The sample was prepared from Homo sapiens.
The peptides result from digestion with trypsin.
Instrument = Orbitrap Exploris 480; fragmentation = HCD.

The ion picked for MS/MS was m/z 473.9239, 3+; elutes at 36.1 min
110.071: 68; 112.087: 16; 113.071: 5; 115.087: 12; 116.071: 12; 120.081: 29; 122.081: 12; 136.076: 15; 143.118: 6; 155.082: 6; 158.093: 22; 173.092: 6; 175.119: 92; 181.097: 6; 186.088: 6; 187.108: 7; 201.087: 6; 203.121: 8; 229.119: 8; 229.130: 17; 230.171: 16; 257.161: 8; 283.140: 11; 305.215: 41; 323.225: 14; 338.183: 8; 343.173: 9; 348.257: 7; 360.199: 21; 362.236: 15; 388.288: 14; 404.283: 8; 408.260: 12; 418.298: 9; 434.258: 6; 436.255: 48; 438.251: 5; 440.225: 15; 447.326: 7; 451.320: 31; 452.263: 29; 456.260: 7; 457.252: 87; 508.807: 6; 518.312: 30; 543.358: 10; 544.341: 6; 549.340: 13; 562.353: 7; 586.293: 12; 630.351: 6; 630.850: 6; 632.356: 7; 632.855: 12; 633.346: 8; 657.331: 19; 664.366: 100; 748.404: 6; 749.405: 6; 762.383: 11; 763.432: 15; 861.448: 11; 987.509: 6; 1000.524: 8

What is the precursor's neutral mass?
Computed: 1418.750 Da. Method: (m/z − 1.00728) × 3.

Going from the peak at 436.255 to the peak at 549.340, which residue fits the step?
With a residue mass of 113.084, leucine or isoleucine (L/I) matches the gap of 113.085.

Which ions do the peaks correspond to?
664.366 b3; 175.119 y1; 457.252 y4; 436.255 b1; 305.215 tag ion; 158.093 y1-NH3; 360.199 y3; 657.331 y6; 229.130 y4²⁺; 112.087 immonium R-NH3; 763.432 b4; 440.225 y4-NH3; 549.340 b2; 586.293 y5; 408.260 a1; 283.140 int(PGQ); 343.173 y3-NH3; 229.119 int(ID); 173.092 int(AE-CO); 155.082 int(PG); 186.088 int(GQ); 201.087 int(AE)

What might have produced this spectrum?
[TMTpro]-MIDVAEPGQR
Match probability: 99%

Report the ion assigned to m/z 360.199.
mz=360.199; ion=y3; description=the last 3 residues (GQR), charge 1+

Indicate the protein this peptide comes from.
Pumilio homolog 1 (PUM1, Q14671), residues 1128 to 1137.

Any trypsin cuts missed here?
Count: 0.